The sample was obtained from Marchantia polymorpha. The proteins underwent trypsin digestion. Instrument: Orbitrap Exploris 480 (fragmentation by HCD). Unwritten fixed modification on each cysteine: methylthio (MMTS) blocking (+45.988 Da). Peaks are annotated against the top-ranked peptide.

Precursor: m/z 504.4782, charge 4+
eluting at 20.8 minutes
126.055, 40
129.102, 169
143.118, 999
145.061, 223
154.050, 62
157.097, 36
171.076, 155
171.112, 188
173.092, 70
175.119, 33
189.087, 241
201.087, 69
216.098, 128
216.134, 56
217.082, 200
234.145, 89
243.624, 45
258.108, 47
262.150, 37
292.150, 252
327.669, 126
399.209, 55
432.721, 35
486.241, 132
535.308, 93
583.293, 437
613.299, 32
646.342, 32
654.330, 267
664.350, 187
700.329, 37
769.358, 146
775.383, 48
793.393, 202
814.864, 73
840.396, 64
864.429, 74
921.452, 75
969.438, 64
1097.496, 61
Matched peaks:
y1 +R: 175.119
y2 +S: 262.150
y3 +H: 399.209
y4 +S: 486.241
y4++: 243.624
y5 +P: 583.293
y5++: 292.150
y6 +A: 654.330
y6++: 327.669
y7 +D: 769.358
y8 +A: 840.396
y9 +E: 969.438
y10 +Q: 1097.496
y11++ +K: 613.299
y13++ +SS: 700.329
y15++ +DN: 814.864
b2 +GL: 171.112
a2: 143.118
internal EA-CO: 173.092
internal SE-CO: 189.087
internal EA: 201.087
internal SK: 216.134
internal SE: 217.082
internal QE: 258.108
Shortlist: {"GLSEDNSSKQEADAPSHSR": "strong"}
Modifications: none | Calculated mass: 2013.8988 Da | Explained intensity: 69% | Bond coverage: 14 of 18 | Order taken from the database: G1-L2, S3-E4, D5-N6